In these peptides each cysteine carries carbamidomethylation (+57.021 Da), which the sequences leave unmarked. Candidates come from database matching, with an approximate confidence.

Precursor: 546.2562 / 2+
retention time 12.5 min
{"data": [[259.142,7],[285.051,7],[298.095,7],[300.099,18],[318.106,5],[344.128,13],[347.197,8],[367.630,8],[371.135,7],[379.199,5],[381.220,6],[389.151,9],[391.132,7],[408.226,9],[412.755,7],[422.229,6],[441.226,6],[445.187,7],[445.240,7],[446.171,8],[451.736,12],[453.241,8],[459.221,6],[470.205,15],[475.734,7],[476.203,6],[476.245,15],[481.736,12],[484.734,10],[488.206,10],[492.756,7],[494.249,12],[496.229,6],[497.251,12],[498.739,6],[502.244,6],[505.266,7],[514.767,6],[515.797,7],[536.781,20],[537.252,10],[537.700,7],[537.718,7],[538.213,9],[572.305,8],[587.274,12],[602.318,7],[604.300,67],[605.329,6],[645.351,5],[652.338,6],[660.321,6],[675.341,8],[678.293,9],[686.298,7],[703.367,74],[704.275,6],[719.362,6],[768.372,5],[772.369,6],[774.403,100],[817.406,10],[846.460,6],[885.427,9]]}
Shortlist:
* [+42.0106]-M[+15.9949]QAVQEATR (0.80)
Measured neutral mass: 1090.498 Da
Explained peaks: y2-NH3 259.14; b2-H2O 300.10; b2 318.11; y3 347.20; b3-H2O 371.14; y7-NH3 2+ 379.20; b3 389.15; y8 2+ 451.74; y4-NH3 459.22; b4-H2O 470.21; y4 476.25; b4 488.21; prec-H2O 2+ 537.25; y5-NH3 587.27; y5 604.30; y6 703.37; y7 774.40; y8-NH3 885.43

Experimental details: The specimen is from Homo sapiens. Sample details: strain: HIEC-6; treatment: control IgG pull-down; extract: immunoprecipitation. The peptides come from proteins digested with trypsin. Which instrument? Bruker Daltonics timsTOF series.